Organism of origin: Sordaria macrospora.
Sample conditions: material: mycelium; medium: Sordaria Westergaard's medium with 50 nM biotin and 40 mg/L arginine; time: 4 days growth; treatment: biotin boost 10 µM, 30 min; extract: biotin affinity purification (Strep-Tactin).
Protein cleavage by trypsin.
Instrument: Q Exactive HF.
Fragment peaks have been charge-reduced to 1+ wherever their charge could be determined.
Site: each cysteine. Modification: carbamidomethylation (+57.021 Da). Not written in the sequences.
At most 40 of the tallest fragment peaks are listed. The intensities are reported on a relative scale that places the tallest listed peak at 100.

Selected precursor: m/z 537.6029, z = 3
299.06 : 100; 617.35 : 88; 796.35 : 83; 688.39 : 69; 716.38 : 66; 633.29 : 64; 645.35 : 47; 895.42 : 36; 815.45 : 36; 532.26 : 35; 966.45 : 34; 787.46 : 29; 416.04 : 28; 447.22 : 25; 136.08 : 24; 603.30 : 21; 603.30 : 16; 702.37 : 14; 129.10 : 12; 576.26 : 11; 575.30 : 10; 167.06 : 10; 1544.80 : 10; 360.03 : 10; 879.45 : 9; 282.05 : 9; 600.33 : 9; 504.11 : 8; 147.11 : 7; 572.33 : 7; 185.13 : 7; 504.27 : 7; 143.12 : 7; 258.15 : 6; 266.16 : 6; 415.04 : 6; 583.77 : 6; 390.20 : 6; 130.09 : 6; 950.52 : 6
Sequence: HKEHIAVYGEGNEK 99%
Calculated monoisotopic mass: 1609.7849 Da | Precursor mass error: +1.2 ppm | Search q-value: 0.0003 | Protein: Glutamine synthetase (SMACR_09041, A0A8S8ZJC2) | Protein positions: 284-297 | Protein's organism: Sordaria macrospora | Measured neutral mass: 1609.787 Da | Residues whose order the peaks leave open: H1-K2, E3-H4, N12-E13
Peak identities: 129.10 [y1-H2O] | 130.09 [y1-NH3] | 136.08 [Y immonium] | 147.11 [y1] | 185.13 [int(IA)] | 258.15 [y2-H2O] | 266.16 [b2] | 390.20 [y3] | 447.22 [y4] | 504.27 [a4] | 532.26 [b4] | 576.26 [y5] | 617.35 [a5] | 633.29 [y6] | 645.35 [b5] | 688.39 [a6] | 716.38 [b6] | 787.46 [a7] | 796.35 [y7] | 815.45 [b7] | 895.42 [y8] | 966.45 [y9]